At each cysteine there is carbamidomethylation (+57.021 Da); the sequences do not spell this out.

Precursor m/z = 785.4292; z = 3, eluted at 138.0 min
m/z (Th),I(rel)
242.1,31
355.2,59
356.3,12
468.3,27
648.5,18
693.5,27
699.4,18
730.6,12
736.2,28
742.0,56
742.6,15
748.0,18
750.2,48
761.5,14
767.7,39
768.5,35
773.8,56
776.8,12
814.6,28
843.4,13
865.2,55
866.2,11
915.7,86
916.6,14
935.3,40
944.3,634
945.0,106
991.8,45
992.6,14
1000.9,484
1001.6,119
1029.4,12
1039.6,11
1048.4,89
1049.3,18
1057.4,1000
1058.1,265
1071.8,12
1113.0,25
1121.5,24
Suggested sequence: IQLLGTTELSFYNLLPDK(+8.01)DR(+10.01)
How sure: 99%
Competing matches: none
Modified residues: a heavy SILAC label on K18 and a heavy SILAC label on R20
Elemental formula: C94[13C]12H170N20[15N]6O33
Explained intensity: 72%
Backbone bonds with an ion: 9 of 19
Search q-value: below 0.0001
Taxon: Staphylococcus aureus
Stretches of unproven order: S10-R20
Peak identities: b2 = 242.1, b3 = 355.2, b3 13C = 356.3, b4 = 468.3, y11^2 = 693.5, y12^2 = 750.2, y13^2 = 814.6, y14^2 = 865.2, y15^2 = 915.7, y16^2 = 944.3, y17^2 = 1000.9, y18-H2O^2 or y18-NH3^2 = 1048.4, y18^2 = 1057.4, y19^2 = 1121.5

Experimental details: Material from Staphylococcus aureus subsp. aureus str. Newman was analysed. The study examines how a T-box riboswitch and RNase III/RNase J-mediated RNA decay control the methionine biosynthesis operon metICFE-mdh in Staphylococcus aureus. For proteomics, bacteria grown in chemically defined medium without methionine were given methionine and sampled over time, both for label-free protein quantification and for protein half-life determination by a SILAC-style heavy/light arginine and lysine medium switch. Protein cleavage by trypsin. Fragmentation by CID. Fragment masses are of low resolution, good to about 0.5 m/z.